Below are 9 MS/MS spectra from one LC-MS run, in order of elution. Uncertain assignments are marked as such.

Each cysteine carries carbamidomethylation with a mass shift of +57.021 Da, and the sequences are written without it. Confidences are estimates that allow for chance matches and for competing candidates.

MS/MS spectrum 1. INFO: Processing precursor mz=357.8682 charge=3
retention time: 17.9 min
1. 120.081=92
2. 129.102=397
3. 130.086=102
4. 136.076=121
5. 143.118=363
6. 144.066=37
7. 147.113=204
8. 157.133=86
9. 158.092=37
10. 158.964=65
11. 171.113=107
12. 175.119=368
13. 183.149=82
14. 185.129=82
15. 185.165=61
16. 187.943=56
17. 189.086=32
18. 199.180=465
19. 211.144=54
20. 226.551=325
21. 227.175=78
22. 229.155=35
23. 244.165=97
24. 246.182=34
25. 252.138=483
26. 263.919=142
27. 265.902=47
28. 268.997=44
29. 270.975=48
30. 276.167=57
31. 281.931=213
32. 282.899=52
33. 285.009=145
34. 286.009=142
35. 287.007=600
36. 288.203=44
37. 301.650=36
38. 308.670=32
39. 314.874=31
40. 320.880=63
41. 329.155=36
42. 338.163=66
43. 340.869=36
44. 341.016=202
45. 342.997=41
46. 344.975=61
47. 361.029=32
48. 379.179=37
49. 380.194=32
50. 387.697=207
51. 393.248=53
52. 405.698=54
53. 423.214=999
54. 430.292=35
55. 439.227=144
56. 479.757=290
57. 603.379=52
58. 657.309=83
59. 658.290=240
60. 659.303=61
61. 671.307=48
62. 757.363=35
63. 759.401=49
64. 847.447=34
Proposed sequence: IIAVGDGRDR (99%)
Modifications: none; Calculated mass: 1070.5833 Da
Assigned peaks:
143.118,int AV-CO
157.133,int IA-CO
158.092,y1-NH3
171.113,int AV
175.119,y1
185.129,int IA
199.180,a2
227.175,b2
252.138,y4²⁺
329.155,y6-H2O²⁺
338.163,y6²⁺
379.179,y7-NH3²⁺
387.697,y7²⁺
423.214,y8²⁺
479.757,y9²⁺
657.309,y6-H2O
658.290,y6-NH3
757.363,y7-NH3

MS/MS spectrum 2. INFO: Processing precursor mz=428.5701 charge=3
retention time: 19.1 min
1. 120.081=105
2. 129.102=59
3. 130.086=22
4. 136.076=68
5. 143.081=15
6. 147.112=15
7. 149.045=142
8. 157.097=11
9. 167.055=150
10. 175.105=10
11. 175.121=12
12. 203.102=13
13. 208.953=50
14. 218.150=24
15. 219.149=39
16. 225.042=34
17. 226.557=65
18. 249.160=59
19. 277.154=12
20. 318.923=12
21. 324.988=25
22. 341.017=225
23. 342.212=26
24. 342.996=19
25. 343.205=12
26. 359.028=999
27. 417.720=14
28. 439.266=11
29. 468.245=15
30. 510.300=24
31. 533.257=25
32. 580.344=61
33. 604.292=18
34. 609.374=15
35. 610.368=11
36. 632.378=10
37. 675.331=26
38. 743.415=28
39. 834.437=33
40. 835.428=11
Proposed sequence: KVNPAVAAAEDAK (90%)
Modifications: none; Calculated mass: 1282.6881 Da
Assigned peaks:
129.102,y1-H2O
130.086,y1-NH3
147.112,y1
218.150,y2
342.212,b3
439.266,b4
510.300,b5
533.257,y5
604.292,y6
609.374,b6
675.331,y7

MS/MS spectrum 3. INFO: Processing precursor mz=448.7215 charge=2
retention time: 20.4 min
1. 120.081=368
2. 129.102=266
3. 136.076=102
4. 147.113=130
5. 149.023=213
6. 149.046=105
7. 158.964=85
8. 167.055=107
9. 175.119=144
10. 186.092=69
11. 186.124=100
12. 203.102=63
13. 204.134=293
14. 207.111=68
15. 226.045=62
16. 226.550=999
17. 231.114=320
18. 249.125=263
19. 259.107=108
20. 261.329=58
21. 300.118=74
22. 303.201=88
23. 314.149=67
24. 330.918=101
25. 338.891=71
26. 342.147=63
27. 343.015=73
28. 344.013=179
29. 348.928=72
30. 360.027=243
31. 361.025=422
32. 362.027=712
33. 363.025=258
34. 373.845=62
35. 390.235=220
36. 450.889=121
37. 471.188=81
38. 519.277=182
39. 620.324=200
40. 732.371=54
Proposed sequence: EFTESVGK (99%)
Modifications: none; Calculated mass: 895.4287 Da
Assigned peaks:
120.081,Imm-F
129.102,y1-H2O
147.113,y1
186.124,y2-H2O
204.134,y2
249.125,a2
259.107,b2-H2O
303.201,y3
390.235,y4
519.277,y5
620.324,y6

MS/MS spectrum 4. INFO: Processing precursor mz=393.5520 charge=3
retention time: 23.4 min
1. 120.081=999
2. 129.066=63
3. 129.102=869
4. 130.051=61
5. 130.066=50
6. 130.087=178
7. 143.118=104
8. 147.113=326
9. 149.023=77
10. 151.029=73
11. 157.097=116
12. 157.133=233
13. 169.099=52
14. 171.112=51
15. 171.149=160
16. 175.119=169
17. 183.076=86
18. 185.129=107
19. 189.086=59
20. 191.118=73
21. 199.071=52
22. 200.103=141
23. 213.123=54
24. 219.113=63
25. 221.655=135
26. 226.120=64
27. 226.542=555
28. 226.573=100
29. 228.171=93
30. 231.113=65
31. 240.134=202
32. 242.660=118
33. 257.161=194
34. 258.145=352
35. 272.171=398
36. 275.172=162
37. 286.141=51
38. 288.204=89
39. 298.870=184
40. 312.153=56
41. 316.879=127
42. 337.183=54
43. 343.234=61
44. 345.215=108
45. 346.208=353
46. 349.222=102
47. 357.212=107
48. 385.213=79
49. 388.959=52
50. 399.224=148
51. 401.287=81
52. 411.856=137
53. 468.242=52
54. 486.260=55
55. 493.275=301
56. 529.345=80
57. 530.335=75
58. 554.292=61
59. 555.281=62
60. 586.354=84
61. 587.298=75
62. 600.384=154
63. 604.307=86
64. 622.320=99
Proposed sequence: VKELSEFAQK (99%)
Modifications: none; Calculated mass: 1177.6343 Da
Assigned peaks:
120.081,Imm-F
129.102,y1-H2O
130.087,y1-NH3
147.113,y1
228.171,b2
257.161,y2-H2O
258.145,y2-NH3
275.172,y2
346.208,y3
357.212,b3
493.275,y4
604.307,y5-H2O
622.320,y5

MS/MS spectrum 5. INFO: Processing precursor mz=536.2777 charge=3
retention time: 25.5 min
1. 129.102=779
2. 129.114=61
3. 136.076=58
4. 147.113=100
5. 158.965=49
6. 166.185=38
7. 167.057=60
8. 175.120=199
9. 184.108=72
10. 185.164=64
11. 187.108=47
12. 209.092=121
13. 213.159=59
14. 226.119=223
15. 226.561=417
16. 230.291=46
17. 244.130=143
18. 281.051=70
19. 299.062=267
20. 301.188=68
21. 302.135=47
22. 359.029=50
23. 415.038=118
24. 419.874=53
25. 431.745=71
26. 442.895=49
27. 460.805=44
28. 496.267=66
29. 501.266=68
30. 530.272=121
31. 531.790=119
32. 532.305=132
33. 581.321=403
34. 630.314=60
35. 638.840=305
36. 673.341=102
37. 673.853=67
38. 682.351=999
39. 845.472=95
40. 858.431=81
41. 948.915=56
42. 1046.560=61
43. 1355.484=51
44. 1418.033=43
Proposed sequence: DKSDVAESSRPLFR (99%)
Modifications: none; Calculated mass: 1605.8111 Da
Assigned peaks:
129.114,Imm-R
175.120,y1
226.119,b2-H2O
244.130,b2
302.135,int SDV
431.745,y7²⁺
496.267,y8²⁺
530.272,parent-H2O³⁺
531.790,y9²⁺
581.321,y10²⁺
630.314,y11-NH3²⁺
638.840,y11²⁺
673.341,y12-H2O²⁺
682.351,y12²⁺
845.472,y7-NH3

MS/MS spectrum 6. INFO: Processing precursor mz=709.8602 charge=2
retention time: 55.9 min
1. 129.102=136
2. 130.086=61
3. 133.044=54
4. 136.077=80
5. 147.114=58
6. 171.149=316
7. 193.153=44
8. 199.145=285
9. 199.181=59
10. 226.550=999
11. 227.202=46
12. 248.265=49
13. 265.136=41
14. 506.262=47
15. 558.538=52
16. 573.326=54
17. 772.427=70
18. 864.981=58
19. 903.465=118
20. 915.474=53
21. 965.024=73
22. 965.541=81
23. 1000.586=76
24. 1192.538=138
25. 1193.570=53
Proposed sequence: LICEMQADAIVR (90%)
Modifications: only the fixed ones; Calculated mass: 1417.7058 Da
Assigned peaks:
133.044,Imm-C(cam)
199.181,a2
573.326,y5
772.427,y7
903.465,y8
1192.538,y10

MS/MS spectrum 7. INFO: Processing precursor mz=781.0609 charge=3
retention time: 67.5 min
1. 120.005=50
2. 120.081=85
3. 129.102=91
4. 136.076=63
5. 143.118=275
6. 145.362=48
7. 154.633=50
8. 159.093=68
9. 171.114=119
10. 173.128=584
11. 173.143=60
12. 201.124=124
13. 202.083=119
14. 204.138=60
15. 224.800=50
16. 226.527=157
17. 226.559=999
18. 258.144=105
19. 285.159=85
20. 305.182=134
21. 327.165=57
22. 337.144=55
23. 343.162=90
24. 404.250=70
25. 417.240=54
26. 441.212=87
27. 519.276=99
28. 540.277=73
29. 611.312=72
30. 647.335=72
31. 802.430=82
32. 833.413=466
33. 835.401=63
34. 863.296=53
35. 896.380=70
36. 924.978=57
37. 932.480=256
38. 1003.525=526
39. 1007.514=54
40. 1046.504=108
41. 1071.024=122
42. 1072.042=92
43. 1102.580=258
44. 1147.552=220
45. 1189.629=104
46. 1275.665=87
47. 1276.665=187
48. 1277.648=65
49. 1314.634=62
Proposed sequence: SLGADVVFNYKTEDTNAVLER (90%)
Modifications: none; Calculated mass: 2340.1598 Da
Assigned peaks:
120.081,Imm-F
136.076,Imm-Y
173.128,a2
201.124,b2
258.144,b3
343.162,int GADV
417.240,y3
802.430,y7
1046.504,y9
1071.024,y19²⁺
1147.552,y10
1275.665,y11
1277.648,b12-H2O
Further peaks fit a co-eluting peptide: GINSSVAVWQDVTGK (2+, m/z 780.90): b2 171.114, y3 305.182, y4 404.250, y5 519.276, y6 647.335, y7 833.413, y8 932.480, y10 1102.580

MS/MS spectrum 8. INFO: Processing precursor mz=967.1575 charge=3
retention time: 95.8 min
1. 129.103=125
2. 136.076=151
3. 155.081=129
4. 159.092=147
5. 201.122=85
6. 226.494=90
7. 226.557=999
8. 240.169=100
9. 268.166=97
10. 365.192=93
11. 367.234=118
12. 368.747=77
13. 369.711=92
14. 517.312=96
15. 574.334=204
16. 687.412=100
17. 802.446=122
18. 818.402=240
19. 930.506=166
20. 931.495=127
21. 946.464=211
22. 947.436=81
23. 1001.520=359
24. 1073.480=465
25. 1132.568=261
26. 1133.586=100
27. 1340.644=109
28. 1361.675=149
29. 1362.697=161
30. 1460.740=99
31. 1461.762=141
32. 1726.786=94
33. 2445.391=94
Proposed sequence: HNITVNCYAPGIVVTQMAQDLGAGLTR (90%)
Modifications: only the fixed ones; Calculated mass: 2898.4480 Da
Assigned peaks:
136.076,Imm-Y
155.081,int PG
201.122,int TV
268.166,int PGI
365.192,b3
367.234,int PGIV
517.312,y5
574.334,y6
687.412,y7
802.446,y8
930.506,y9
1001.520,y10
1073.480,b9
1132.568,y11
1340.644,b12
1361.675,y13
1460.740,y14

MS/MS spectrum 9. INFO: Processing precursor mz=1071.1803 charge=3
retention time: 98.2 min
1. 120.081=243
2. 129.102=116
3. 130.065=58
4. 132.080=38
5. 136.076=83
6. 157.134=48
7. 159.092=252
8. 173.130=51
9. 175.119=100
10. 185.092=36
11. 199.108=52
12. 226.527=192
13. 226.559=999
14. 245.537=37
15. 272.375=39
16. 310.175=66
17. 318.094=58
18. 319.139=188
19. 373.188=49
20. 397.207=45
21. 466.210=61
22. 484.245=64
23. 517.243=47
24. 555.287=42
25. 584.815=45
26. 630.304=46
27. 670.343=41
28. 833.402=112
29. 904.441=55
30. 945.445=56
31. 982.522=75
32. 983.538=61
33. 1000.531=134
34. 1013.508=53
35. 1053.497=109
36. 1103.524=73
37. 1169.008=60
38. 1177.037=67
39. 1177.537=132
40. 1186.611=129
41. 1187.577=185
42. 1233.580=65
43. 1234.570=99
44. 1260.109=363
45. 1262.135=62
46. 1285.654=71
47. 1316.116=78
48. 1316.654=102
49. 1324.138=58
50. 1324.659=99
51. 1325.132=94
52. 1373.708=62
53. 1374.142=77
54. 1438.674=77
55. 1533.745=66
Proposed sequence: NGFFVQPGGSDYYLRPEVLESNFYAWR (60%)
Assigned peaks:
120.081,Imm-F
136.076,Imm-Y
159.092,Imm-W
175.119,y1
319.139,b3
466.210,b4
904.441,b9
1260.109,y21²⁺
1324.138,y22²⁺

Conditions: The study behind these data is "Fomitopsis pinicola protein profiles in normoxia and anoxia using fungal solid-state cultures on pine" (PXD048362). Derived from Fomitopsis pinicola. Proteolysis: trypsin. Acquisition was done on Orbitrap Exploris 480.